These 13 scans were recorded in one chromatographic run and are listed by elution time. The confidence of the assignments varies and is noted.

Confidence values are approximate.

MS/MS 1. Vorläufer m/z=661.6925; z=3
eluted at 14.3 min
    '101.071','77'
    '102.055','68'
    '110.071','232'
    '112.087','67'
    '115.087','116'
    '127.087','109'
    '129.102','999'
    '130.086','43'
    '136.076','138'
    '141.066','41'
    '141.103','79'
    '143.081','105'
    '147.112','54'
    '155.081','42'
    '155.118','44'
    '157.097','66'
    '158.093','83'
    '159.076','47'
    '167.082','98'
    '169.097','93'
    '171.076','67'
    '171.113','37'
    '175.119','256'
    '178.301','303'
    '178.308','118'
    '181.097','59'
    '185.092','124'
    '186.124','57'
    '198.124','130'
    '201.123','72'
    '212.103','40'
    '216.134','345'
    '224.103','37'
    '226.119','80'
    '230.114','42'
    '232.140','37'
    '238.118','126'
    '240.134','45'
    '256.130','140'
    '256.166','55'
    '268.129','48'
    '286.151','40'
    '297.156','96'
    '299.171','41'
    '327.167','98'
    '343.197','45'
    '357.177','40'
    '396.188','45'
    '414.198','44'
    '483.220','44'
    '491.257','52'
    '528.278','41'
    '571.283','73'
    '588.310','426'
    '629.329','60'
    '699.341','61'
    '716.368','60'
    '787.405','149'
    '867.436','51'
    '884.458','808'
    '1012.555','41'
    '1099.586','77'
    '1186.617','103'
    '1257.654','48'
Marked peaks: y1 +R = 175.119; y2 +G = 232.140; y5 +STA = 491.257; y6 +P = 588.310; y7 +Q = 716.368; y8 +A = 787.405; y9 +P = 884.458; y10 +K = 1012.555; y11 +S = 1099.586; y12 +S = 1186.617; y13 +A = 1257.654; y13++ = 629.329; b2 +AA = 143.081; b3 +L = 256.166; b4 +S = 343.197; y1-NH3 = 158.093; y3-NH3 = 286.151; y6-NH3 = 571.283; y7-NH3 = 699.341; y9-NH3 = 867.436; a2 = 115.087; SAA-H2O internal = 212.103; SAA internal = 230.114; PSA-H2O internal = 238.118; PSA internal = 256.130; PAQ internal = 297.156; PSAA internal = 327.167; PSTA internal = 357.177; QPST internal = 414.198; immonium Q = 101.071; immonium R-NH3 = 112.087
Best match: AALSKPSAASSKPAQPSTAGR, high, 99%
Formula: C83H143N27O29
Calculated monoisotopic mass: 1982.0545 Da
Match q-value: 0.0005
Taxon: Scylla paramamosain

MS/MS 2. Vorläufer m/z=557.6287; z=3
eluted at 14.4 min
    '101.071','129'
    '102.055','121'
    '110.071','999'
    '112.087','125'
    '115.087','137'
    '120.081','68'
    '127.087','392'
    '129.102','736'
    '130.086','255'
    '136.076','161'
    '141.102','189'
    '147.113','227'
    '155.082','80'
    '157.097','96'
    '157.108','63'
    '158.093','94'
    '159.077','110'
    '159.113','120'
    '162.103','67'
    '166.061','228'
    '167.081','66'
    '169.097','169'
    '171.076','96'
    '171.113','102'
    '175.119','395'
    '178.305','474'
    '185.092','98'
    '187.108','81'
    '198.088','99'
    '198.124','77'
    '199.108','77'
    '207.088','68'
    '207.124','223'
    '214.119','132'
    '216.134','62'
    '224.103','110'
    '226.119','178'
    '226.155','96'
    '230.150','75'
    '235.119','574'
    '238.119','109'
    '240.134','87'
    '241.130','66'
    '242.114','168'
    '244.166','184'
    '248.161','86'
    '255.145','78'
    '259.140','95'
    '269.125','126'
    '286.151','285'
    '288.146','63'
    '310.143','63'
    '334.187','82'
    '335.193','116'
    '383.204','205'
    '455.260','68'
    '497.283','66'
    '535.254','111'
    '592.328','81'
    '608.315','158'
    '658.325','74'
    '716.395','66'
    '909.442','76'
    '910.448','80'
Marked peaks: y1 +K = 147.113; y2 +P = 244.166; y6 = 716.395; b2 +VS = 187.108; y1-H2O = 129.102; y1-NH3 = 130.086; y2-H2O = 226.155; b2-H2O = 169.097; a2 = 159.113; immonium Q = 101.071; immonium E = 102.055
Best match: VSPTGNTAVQTKNEPK, fairly high, 85%
Formula: C70H119N21O26
Calculated monoisotopic mass: 1669.8635 Da
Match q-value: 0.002
Taxon: Scylla paramamosain

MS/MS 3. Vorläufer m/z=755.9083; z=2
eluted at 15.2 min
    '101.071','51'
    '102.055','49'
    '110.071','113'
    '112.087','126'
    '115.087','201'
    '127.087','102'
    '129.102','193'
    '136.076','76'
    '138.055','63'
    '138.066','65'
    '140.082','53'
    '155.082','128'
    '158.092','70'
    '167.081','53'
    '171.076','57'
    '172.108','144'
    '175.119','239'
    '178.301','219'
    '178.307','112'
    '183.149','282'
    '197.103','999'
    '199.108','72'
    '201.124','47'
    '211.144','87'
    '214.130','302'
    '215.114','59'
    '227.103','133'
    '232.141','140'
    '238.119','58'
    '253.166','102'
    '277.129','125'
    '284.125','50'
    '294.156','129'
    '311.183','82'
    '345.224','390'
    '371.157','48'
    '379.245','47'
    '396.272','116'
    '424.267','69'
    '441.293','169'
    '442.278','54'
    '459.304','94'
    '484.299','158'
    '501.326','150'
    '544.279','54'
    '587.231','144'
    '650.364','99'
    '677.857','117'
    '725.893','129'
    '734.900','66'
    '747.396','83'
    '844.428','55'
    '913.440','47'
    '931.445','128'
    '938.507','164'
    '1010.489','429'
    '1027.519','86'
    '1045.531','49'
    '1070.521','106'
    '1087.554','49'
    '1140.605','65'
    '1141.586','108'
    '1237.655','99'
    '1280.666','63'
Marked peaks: y1 +R = 175.119; y2 +G = 232.141; y4 +IR = 501.326; y10 = 1087.554; y10++ = 544.279; b2 +GR = 214.130; b3 +P = 311.183; b4 +L = 424.267; b6 +PE = 650.364; b10 = 1010.489; y1-NH3 = 158.092; y2-NH3 = 215.114; y4-NH3 = 484.299; y8-NH3 = 844.428; y10-NH3 = 1070.521; y12-NH3 = 1280.666; b2-NH3 = 197.103; b3-NH3 = 294.156; a4 = 396.272; prec-NH3++ = 747.396; PL-CO internal = 183.149; PE-CO internal = 199.108; PL internal = 211.144; PE internal = 227.103; PEG internal = 284.125; PEGS internal = 371.157; PEGSTD internal = 587.231; immonium E = 102.055; immonium R-NH3 = 112.087
Best match: GRPLPEGSTDIRGR, high, 99%
Formula: C62H107N23O21
Calculated monoisotopic mass: 1509.8012 Da
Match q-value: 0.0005
Taxon: Scylla paramamosain

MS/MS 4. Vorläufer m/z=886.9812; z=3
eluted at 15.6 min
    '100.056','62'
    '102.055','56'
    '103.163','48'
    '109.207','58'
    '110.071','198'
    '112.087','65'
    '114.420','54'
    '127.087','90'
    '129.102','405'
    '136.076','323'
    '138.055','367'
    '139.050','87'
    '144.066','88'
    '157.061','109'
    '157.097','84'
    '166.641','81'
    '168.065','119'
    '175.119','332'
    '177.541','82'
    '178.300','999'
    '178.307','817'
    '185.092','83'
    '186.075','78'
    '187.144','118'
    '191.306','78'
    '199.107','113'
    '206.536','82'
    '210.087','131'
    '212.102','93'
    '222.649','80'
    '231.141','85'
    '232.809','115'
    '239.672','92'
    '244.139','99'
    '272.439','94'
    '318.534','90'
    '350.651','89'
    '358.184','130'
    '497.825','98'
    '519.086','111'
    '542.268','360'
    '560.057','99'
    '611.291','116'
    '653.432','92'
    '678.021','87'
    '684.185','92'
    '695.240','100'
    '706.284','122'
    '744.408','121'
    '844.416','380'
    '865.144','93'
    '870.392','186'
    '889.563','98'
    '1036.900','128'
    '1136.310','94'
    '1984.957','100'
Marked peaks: none made
Best match: unknown

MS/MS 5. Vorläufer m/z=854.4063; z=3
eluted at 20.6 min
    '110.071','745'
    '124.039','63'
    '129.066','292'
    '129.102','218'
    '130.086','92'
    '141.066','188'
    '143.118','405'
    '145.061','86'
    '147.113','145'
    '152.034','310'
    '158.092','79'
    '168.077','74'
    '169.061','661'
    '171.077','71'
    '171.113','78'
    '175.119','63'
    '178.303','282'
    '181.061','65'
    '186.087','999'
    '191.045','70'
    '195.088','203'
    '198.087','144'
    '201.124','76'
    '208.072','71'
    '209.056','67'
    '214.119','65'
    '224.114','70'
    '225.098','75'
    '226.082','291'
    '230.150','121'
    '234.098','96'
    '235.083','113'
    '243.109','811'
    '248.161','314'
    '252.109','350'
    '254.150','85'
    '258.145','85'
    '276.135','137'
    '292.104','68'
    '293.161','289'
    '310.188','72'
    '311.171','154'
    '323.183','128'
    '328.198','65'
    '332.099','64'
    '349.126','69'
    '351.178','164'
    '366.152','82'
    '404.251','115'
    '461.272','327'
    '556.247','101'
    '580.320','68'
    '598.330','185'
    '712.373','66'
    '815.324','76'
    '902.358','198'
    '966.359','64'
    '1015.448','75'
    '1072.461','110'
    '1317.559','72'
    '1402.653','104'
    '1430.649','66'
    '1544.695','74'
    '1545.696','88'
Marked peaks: y1 +K = 147.113; y2 +T = 248.161; y4 +GV = 404.251; y5 +G = 461.272; y6 +H = 598.330; y7 +N = 712.373; b2 +GQ = 186.087; b3 +G = 243.109; y1-H2O = 129.102; y1-NH3 = 130.086; y2-H2O = 230.150; y6-H2O = 580.320; b2-H2O = 168.077; b2-NH3 = 169.061; b3-H2O = 225.098; b3-NH3 = 226.082; b16-CH4SO = 1544.695; a2 = 158.092; AG internal = 129.066; GI-CO internal = 143.118; SG internal = 145.061; GI internal = 171.113; HG internal = 195.088; IS internal = 201.124; GGV internal = 214.119; NH-CO internal = 224.114; NH internal = 252.109; GIS internal = 258.145; HGGV internal = 351.178; NHGG internal = 366.152; immonium H = 110.071; b16-CH4SO isotope = 1545.696
Best match: GQGISGSDM[Oxidation]NRSDLSSAGLNHGGVTK, fairly high, 90%
Formula: C101H169N35O41S
Calculated monoisotopic mass: 2560.1936 Da
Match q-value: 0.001
Taxon: Scylla paramamosain

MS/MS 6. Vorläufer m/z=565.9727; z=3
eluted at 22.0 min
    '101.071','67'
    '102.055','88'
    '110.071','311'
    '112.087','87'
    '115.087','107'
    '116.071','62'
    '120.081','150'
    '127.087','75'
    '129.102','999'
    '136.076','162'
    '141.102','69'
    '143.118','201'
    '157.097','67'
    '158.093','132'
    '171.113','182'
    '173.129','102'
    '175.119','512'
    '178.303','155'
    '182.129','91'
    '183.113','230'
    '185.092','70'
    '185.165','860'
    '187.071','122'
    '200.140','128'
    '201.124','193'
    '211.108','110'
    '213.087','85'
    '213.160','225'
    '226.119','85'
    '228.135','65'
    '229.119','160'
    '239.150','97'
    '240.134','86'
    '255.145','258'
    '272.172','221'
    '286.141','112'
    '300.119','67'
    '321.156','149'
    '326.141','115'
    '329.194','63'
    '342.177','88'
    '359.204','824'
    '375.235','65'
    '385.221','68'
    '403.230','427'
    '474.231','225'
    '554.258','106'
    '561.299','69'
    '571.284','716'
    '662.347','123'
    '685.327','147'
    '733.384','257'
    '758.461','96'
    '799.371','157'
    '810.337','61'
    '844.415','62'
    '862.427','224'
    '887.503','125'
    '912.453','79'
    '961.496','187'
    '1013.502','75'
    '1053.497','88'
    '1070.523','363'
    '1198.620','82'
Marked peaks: y1 +R = 175.119; y2 +P = 272.172; y3 +S = 359.204; y4 +D = 474.231; y5 +P = 571.284; y6 +N = 685.327; y7 +N = 799.371; y8 +I = 912.453; y9 +T = 1013.502; y10 +G = 1070.523; y11 +K = 1198.620; b2 +LV = 213.160; y1-NH3 = 158.093; y2-NH3 = 255.145; y3-NH3 = 342.177; y5-NH3 = 554.258; y10-NH3 = 1053.497; a2 = 185.165; GV-CO internal = 129.102; GV internal = 157.097; SP internal = 185.092; EG internal = 187.071; IN-CO internal = 200.140; VE-CO internal = 201.124; VE-H2O internal = 211.108; PD internal = 213.087; IN internal = 228.135; VE internal = 229.119; VEG internal = 286.141; PDS internal = 300.119; immonium E = 102.055; immonium R-NH3 = 112.087
Best match: LVEGVKGTINNPDSPR, high, 99%
Formula: C72H122N22O25
Calculated monoisotopic mass: 1694.8951 Da
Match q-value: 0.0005
Taxon: Scylla paramamosain
Probable second peptide in the scan: AVVEATGESLR, 2+, precursor 566.31. Ions: b2 = 171.113; y3 = 375.235; y5 = 561.299; y6 = 662.347; y7 = 733.384; y8 = 862.427; y9 = 961.496

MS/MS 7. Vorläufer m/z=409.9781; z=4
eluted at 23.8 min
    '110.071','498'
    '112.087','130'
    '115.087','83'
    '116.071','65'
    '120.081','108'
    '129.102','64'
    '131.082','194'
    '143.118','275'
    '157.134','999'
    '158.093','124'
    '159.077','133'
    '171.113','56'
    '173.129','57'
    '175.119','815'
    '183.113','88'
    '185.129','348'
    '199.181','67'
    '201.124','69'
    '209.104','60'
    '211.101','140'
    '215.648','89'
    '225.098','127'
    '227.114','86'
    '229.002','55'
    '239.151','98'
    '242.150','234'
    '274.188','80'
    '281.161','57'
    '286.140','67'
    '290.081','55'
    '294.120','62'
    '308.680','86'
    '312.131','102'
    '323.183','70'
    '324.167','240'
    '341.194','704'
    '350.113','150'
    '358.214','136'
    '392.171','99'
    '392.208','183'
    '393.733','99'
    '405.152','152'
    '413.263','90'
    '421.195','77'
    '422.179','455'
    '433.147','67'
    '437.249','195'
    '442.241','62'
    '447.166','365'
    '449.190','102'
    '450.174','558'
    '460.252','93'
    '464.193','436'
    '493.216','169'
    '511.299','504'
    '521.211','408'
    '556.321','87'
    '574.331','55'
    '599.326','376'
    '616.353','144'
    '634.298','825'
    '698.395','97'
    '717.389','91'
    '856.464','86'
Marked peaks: y1 +R = 175.119; y3++ +VR = 215.648; y5 +GE = 616.353; y5++ = 308.680; y6++ +V = 358.214; y7++ +A = 393.733; y8++ +S = 437.249; y1-NH3 = 158.093; y3-NH3 = 413.263; y5-NH3 = 599.326; y6-NH3 = 698.395; y8-NH3 = 856.464; b3-H2O = 312.131; b4-H2O = 449.190; b4-NH3 = 450.174; b4-H2O++ = 225.098; b5-NH3 = 521.211; b6-NH3 = 634.298; VGE internal = 286.140; GEVR internal = 442.241; immonium H = 110.071; immonium R-NH3 = 112.087
Best match: QSNHALLSAVGEVRR, fairly high, 90%
Formula: C68H117N25O22
Calculated monoisotopic mass: 1635.8805 Da
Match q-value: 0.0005
Taxon: Scylla paramamosain

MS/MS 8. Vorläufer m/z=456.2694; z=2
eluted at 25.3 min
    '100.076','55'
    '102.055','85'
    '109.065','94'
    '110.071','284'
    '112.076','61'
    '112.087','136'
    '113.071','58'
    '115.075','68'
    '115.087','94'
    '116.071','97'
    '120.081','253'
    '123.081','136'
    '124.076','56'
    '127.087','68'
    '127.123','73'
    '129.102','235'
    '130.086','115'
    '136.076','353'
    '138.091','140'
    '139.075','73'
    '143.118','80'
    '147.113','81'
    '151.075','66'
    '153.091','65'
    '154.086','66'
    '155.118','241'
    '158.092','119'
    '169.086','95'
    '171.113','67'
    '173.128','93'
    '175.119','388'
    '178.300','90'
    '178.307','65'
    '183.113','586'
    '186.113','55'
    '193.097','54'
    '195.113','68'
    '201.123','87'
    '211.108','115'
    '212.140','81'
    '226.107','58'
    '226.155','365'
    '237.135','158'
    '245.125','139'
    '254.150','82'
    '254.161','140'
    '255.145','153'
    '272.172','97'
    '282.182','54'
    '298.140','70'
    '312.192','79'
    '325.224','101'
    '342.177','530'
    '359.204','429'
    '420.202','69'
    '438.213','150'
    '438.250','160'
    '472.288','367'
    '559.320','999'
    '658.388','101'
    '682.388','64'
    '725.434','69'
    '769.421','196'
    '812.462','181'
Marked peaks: y1 +R = 175.119; y2 +P = 272.172; y3 +S = 359.204; y4 +L = 472.288; b3 +TLP = 312.192; y1-NH3 = 158.092; y2-H2O = 254.161; y2-NH3 = 255.145; y3-NH3 = 342.177; immonium R-NH3 = 112.087
Best match: TLPQLSPR, medium, 75%

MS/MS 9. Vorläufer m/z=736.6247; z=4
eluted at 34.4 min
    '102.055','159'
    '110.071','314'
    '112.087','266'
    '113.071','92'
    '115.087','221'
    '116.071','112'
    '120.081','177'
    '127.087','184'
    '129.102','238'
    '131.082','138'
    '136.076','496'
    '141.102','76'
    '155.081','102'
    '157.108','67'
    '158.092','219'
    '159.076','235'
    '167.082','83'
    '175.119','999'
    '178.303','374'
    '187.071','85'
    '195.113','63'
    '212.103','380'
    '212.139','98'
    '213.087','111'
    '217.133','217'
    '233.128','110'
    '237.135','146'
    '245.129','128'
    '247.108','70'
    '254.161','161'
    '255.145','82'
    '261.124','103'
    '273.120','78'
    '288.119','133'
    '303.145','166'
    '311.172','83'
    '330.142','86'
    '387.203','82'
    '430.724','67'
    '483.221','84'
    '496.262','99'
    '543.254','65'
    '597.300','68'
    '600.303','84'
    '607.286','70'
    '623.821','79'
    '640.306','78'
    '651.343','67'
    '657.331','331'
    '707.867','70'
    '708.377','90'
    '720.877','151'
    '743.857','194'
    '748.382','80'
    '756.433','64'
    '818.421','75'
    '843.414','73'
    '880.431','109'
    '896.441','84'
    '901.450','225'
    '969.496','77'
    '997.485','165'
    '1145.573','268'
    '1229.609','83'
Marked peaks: y1 +R = 175.119; y6 = 657.331; y8 +PF = 901.450; y10 +PF = 1145.573; y11++ +R = 651.343; b2 +TG = 159.076; b3 +E = 288.119; b5 +YR = 607.286; b7++ +PR = 430.724; b13++ = 743.857; b15+++ +RR = 600.303; y1-H2O = 157.108; y1-NH3 = 158.092; y2-NH3 = 273.120; y3-NH3 = 330.142; y5-NH3 = 543.254; y6-NH3 = 640.306; y12-NH3++ = 720.877; b7-NH3 = 843.414; b9-NH3 = 997.485; a2 = 131.082; PG-CO internal = 127.087; PG internal = 155.081; GE internal = 187.071; PN internal = 212.103; PD internal = 213.087; PF-CO internal = 217.133; PY-CO internal = 233.128; PF internal = 245.129; RP internal = 254.161; PY internal = 261.124; PNV internal = 311.172; PNVGD internal = 483.221; immonium E = 102.055; immonium R-NH3 = 112.087; immonium F = 120.081; immonium Y = 136.076
Best match: TGEYRPRPGPYPDRRPFPFPNVGDR, fairly high, 90%
Formula: C133H195N41O36
Calculated monoisotopic mass: 2942.4688 Da
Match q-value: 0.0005
Taxon: Scylla paramamosain

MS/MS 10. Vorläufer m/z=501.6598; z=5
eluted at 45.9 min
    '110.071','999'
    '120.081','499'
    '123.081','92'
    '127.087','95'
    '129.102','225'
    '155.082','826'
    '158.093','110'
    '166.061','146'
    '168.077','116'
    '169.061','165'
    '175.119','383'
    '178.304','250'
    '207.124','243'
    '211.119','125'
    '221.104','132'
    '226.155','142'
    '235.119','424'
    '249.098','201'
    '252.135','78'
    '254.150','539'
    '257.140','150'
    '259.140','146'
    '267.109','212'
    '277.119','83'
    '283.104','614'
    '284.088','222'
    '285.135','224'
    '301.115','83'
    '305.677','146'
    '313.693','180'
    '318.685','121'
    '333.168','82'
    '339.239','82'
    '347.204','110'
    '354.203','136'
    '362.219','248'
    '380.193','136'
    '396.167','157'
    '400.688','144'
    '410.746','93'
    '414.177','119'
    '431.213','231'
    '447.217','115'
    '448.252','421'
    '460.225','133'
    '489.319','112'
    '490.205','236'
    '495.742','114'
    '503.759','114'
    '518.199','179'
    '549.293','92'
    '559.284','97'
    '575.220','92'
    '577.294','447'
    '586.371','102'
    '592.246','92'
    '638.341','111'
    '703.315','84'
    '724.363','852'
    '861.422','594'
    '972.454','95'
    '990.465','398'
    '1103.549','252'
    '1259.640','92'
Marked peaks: y1 +R = 175.119; y3 +AT = 347.204; y4 +T = 448.252; y5 +E = 577.294; y6 +F = 724.363; y7 +H = 861.422; y7++ = 431.213; y8 +E = 990.465; y9 +L = 1103.549; y11 +GV = 1259.640; b3 +QGD = 301.115; b6 +PHG = 592.246; y2-NH3 = 259.140; y5-H2O = 559.284; y8-H2O = 972.454; b2-H2O = 168.077; b2-NH3 = 169.061; b3-H2O = 283.104; b3-NH3 = 284.088; b5-NH3 = 518.199; b6-NH3 = 575.220; b7-NH3 = 703.315; a2 = 158.093; PG-CO internal = 127.087; PG internal = 155.082; PH-CO internal = 207.124; PH internal = 235.119; EH-H2O internal = 249.098; PPG internal = 252.135; PGV internal = 254.150; HF-CO internal = 257.140; EH internal = 267.109; FE internal = 277.119; HF internal = 285.135; LEH internal = 380.193; EHF-H2O internal = 396.167; EHF internal = 414.177; PHGKFA internal = 638.341; immonium H = 110.071; immonium F = 120.081
Best match: QGDPHGKFALPPGVLEHFETATR, high, 99%
Formula: C113H170N32O33
Calculated monoisotopic mass: 2503.2608 Da
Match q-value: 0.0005

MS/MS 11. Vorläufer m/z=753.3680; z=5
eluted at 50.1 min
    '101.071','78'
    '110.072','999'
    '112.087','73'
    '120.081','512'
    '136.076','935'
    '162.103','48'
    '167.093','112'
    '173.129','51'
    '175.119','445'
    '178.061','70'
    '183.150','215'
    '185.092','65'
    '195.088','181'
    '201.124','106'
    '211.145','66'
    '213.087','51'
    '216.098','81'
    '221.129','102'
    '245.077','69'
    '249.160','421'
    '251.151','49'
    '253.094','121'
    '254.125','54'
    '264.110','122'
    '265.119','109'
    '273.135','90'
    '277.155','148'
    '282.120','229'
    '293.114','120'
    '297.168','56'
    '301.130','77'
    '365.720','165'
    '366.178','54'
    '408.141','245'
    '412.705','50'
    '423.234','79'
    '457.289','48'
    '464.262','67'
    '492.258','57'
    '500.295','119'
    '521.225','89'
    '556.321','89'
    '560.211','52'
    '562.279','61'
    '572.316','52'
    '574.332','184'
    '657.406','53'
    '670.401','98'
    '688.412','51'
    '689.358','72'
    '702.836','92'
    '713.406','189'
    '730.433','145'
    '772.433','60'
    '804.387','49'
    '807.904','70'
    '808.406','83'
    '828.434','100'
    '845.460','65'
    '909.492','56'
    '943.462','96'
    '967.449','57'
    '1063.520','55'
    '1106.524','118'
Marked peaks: y1 +R = 175.119; y7 = 730.433; y7++ = 365.720; y8 +D = 845.460; y8++ = 423.234; y10++ +YD = 562.279; y13++ +SGH = 702.836; y15++ +PL = 807.904; b2 +IY = 277.155; b4 +ED = 521.225; y4-NH3 = 500.295; y7-NH3 = 713.406; y8-NH3 = 828.434; y9-NH3 = 943.462; y10-NH3 = 1106.524; a2 = 249.160; GH-CO internal = 167.093; SL-CO internal = 173.129; PL-CO internal = 183.150; DP-CO internal = 185.092; GH internal = 195.088; SL internal = 201.124; PL internal = 211.145; DP internal = 213.087; QS internal = 216.098; ED internal = 245.077; IH internal = 251.151; HD internal = 253.094; SGH-H2O internal = 264.110; YE-CO internal = 265.119; HY-CO internal = 273.135; SGH internal = 282.120; YE internal = 293.114; HY internal = 301.130; DIH internal = 366.178; YED internal = 408.141; PLSGH internal = 492.258; immonium Q = 101.071; immonium H = 110.072; immonium R-NH3 = 112.087; immonium F = 120.081; immonium Y = 136.076; y15++ isotope = 808.406
Best match: IYEDIHDSRLQSLSQTFDPLSGHYDDGGVSVRR, fairly high, 90%
Formula: C162H248N48O56
Calculated monoisotopic mass: 3761.8034 Da
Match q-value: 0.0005
Taxon: Scylla paramamosain

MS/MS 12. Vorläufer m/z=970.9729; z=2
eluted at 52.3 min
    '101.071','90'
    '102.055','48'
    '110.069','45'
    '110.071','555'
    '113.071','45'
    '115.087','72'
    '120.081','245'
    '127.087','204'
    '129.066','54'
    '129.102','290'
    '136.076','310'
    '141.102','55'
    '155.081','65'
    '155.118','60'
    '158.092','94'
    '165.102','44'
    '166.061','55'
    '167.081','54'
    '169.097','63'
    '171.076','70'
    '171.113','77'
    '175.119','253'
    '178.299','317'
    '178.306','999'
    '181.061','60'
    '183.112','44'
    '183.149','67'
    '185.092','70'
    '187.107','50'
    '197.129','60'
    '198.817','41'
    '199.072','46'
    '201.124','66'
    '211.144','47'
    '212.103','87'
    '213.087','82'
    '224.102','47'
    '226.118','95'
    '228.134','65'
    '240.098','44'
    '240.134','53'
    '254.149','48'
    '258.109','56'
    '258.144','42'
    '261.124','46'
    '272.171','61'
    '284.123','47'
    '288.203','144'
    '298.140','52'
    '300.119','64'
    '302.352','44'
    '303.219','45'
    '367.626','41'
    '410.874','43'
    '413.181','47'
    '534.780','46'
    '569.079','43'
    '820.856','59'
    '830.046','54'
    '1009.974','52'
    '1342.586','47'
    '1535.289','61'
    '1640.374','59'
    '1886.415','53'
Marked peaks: none made
Best match: no confident match

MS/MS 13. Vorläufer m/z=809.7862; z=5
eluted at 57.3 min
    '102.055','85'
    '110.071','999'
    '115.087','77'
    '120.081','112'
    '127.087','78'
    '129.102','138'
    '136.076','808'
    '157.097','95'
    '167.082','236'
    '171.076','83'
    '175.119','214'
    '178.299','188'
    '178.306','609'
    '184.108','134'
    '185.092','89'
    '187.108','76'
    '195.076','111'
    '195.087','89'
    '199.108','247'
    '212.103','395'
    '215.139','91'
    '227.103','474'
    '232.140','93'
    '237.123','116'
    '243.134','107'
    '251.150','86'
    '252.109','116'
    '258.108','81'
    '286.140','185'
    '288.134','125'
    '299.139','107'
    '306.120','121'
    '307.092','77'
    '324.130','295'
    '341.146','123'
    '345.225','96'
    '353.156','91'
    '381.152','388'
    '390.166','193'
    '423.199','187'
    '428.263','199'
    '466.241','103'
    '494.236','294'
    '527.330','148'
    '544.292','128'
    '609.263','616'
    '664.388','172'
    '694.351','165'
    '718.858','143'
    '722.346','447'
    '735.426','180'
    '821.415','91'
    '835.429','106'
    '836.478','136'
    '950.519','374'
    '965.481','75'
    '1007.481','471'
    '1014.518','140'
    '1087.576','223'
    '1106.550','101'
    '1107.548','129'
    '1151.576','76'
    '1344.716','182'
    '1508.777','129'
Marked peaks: y1 +R = 175.119; y2 +G = 232.140; y3 +L = 345.225; y9 = 1014.518; y10 +H = 1151.576; b3 +DAH = 324.130; b4 +G = 381.152; b5 +I = 494.236; b6 +D = 609.263; b7 +I = 722.346; b8 +L = 835.429; b10 +GD = 1007.481; b11 +V = 1106.550; y4-CH4SO = 428.263; y5-CH4SO = 527.330; y6-CH4SO = 664.388; y7-CH4SO = 735.426; y8-CH4SO = 836.478; y9-CH4SO = 950.519; y10-CH4SO = 1087.576; y13-CH4SO = 1344.716; b3-H2O = 306.120; a4 = 353.156; a5 = 466.241; a7 = 694.351; SP-CO internal = 157.097; SP-H2O internal = 167.082; PN-CO internal = 184.108; SP internal = 185.092; HG internal = 195.087; PE-CO internal = 199.108; PN internal = 212.103; IE-CO internal = 215.139; PE internal = 227.103; IE internal = 243.134; LH internal = 251.150; HN internal = 252.109; GID internal = 286.140; NPE internal = 341.146; PEY internal = 390.166; HGID internal = 423.199; immonium E = 102.055; immonium H = 110.071; immonium Y = 136.076; b11 isotope = 1107.548
Best match: DAHGIDILGDVIESSTYSPNPEYYGSLHNTAHVM[Oxidation]LGR, fairly high, 90%
Formula: C176H266N48O60S
Calculated monoisotopic mass: 4043.8960 Da
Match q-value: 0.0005

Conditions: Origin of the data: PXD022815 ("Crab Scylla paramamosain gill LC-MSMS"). Sample species: Scylla paramamosain. Label-free proteomics of mud crab gills to study responses to low (5 ppt) and high (33 ppt) salinity compared with 25 ppt control, after 6 hours and 10 days of exposure. Three individuals per group were sampled. The proteins were cleaved with trypsin. Fragmentation by HCD; spectra measured on Orbitrap Fusion Lumos.